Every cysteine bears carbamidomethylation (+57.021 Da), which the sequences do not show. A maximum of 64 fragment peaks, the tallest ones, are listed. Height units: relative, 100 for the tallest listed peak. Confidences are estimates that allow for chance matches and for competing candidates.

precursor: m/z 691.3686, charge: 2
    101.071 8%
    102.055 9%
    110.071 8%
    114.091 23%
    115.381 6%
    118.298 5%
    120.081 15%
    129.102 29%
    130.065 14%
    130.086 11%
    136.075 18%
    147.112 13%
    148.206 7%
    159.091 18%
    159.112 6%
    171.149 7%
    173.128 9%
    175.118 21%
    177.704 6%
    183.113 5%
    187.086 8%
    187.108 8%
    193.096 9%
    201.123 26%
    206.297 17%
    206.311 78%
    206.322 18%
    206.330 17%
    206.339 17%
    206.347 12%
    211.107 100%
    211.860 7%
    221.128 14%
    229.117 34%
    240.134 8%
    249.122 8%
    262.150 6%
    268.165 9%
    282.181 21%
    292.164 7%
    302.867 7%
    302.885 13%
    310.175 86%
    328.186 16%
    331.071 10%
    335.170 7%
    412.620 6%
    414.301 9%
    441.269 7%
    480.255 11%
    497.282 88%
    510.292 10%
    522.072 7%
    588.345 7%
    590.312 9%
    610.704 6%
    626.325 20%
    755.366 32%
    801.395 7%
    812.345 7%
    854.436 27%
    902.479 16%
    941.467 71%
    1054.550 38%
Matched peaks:
175.118 → y1
497.282 → y4
626.325 → y5
755.366 → y6
854.436 → y7
941.467 → y8
1054.550 → y9
229.117 → b2
328.186 → b3
441.269 → b4
480.255 → y4-NH3
211.107 → b2-H2O
310.175 → b3-H2O
510.292 → b5-H2O
114.091 → a1
201.123 → a2
159.112 → internal-SV-CO
187.108 → internal-SV
101.071 → imm. Q
102.055 → imm. E
Best candidate: [Acetyl]-VSVISVEEPPQR, probability 85%
Modifications: acetylation on the N-terminus; Formula: C60H100N16O21; Precursor error: -1.6 ppm; Share of listed intensity explained: 54%; Protein's organism: Mus musculus; Residues whose order the peaks leave open: V1-S2, P9-Q11

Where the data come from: The analysed material came from Mus musculus. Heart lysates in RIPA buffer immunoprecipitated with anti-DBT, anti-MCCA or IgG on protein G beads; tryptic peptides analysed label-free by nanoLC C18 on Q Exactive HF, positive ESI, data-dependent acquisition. The sample: genotype: wild type; treatment: IgG control pull-down. Digestion was done with trypsin. Note that fragmentation was by HCD.